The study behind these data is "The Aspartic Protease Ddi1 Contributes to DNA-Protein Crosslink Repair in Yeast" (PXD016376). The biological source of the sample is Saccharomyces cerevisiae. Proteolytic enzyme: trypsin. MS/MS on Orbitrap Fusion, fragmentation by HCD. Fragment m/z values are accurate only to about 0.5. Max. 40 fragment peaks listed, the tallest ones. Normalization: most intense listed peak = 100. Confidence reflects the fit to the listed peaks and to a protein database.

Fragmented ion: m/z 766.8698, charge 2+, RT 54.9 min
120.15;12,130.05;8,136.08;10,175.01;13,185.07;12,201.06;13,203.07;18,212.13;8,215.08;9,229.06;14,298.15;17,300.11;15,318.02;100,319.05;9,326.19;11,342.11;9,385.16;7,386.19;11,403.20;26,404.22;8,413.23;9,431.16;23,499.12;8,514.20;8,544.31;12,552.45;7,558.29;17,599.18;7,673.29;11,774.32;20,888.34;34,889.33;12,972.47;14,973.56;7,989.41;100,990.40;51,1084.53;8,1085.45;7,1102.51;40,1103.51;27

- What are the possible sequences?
  - MADLLTNTDMEIR[+10.0083] (confidence 0.99)

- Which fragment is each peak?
  a2 175.01 | y1 or b2-18 185.07 | b2 203.07 | y2 298.15 | b3-18 300.11 | b3 318.02 | a4 403.20 | b4-18 413.23 | b4 431.16 | b5 544.31 | y4 558.29 | y10-18^2 599.18 | y5 673.29 | y6 774.32 | y7 888.34 | y7 iso1 889.33 | y8-17 972.47 | y8-17 iso1 973.56 | y8 989.41 | y8 iso1 990.40 | y9-18 1084.53 | y9 1102.51 | y9 iso1 1103.51

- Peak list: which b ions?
  b2, b3, b4 and b5.